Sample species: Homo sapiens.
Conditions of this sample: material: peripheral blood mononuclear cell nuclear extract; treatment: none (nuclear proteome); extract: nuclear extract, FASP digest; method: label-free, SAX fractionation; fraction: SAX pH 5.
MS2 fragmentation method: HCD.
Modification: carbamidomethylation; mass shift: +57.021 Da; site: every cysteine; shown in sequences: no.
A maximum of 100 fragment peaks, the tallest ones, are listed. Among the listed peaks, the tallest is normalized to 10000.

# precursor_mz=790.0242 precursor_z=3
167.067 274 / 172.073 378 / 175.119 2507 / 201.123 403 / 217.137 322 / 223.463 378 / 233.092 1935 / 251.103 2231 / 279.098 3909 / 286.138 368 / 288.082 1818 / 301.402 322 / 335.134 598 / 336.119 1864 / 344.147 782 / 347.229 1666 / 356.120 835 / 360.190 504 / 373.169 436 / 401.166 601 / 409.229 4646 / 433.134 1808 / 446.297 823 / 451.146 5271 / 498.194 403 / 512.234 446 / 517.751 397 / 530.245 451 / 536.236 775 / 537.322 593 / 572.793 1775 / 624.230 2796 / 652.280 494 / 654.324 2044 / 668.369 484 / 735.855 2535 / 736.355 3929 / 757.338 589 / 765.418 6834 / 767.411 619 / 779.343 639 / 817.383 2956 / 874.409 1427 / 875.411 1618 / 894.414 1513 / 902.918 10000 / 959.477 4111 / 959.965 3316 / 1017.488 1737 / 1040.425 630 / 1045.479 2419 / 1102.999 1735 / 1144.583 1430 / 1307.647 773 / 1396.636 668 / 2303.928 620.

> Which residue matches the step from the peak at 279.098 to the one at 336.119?
It works out to 57.021, which fits glycine (G) (residue mass 57.021).

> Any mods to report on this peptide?
The answer is no.

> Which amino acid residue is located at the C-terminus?
R = arginine.

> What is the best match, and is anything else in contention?
YDGDIGNYYYGQGHPMKPHR
Confidence: 99%

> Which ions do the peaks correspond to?
902.918	y15^2
765.418	y6
451.146	b4
409.229	y3
736.355	y12^2 iso1
279.098	b2
817.383	y13^2
735.855	y12^2
175.119	y1
1045.479	y18^2
251.103	a2
654.324	y11^2
336.119	b3
288.082	internal DGD
433.134	b4-H2O
572.793	y10^2
1102.999	y19^2
894.414	y15-NH3^2
1144.583	y10
874.409	y14^2
1307.647	y11
401.166	internal DGDI
335.134	internal GNY
537.322	y4
668.369	y5
498.194	internal GNYY
172.073	internal GN
286.138	internal GDI

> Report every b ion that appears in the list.
b2, b3 and b4.

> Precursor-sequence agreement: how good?
The m/z should be 790.0236 in theory, so the error is +0.7 ppm.

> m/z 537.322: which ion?
The signal at m/z 537.322 is annotated y4: the last 4 residues (KPHR), charge 1+.

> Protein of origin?
Histone deacetylase 2 (HDAC2, Q92769), residues 16 to 35.